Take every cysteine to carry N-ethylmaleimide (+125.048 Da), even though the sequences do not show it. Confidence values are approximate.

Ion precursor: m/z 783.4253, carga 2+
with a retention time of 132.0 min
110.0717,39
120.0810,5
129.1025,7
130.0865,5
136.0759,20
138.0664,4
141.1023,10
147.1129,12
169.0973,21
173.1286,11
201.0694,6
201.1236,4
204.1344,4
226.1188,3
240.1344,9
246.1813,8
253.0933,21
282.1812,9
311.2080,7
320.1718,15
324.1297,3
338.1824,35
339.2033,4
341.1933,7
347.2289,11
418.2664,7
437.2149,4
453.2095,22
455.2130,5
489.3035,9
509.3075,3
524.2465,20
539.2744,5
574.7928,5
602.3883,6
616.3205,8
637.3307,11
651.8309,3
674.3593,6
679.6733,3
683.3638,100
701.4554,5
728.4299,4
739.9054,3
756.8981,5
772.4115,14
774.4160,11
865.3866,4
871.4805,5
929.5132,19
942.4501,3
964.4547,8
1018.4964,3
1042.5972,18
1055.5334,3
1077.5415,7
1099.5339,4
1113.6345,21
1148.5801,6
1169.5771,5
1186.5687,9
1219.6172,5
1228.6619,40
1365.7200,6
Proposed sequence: SLHDALCVLAATVK [near certain, 99%]
PTMs: only the fixed ones | Theoretical neutral mass: 1564.8283 Da | Matched intensity: 74% | Backbone bonds with an ion: 13 of 13 | Source protein: T-complex protein 1 subunit beta (CCT2, Q9W392) | Residues: 389-402 | Protein's organism: Drosophila melanogaster | Precursor neutral mass: 1564.836 Da
Identified fragments:
147.1129  y1 +K
246.1813  y2 +V
347.2289  y3 +T
418.2664  y4 +A
489.3035  y5 +A
602.3883  y6 +L
701.4554  y7 +V
929.5132  y8 +C
1042.5972  y9 +L
1113.6345  y10 +A
1228.6619  y11 +D
1365.7200  y12 +H
683.3638  y12++
739.9054  y13++ +L
201.1236  b2 +SL
338.1824  b3 +H
453.2095  b4 +D
524.2465  b5 +A
637.3307  b6 +L
865.3866  b7 +C
964.4547  b8 +V
1077.5415  b9 +L
539.2744  b9++
1148.5801  b10 +A
574.7928  b10++
1219.6172  b11 +A
129.1025  y1-H2O
130.0865  y1-NH3
674.3593  y12-H2O++
320.1718  b3-H2O
651.8309  b12-H2O++
173.1286  a2
774.4160  precursor-H2O++
253.0933  HD internal
324.1297  HDA internal
437.2149  LHDA internal
110.0717  imm H
Probably mixed in: APAVGIDLGTTYSCVGVFQHGK, 3+, precursor 782.39. Ions: b2 169.0973, y2 204.1344, b3 240.1344, b4 339.2033, y3 341.1933, b6 509.3075, y5 616.3205, y7 772.4115, y8 871.4805, y9 1099.5339, y10 1186.5687

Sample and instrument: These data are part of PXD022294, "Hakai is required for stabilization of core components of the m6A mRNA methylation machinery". Organism: Drosophila melanogaster. Experimental condition: strain: S2R+; material: cells; silac mix: Hakai knockdown (heavy) vs lacZ control knockdown (light), forward. The enzyme used for digestion was trypsin. Tandem mass spectra were obtained on Q Exactive Plus by means of HCD fragmentation.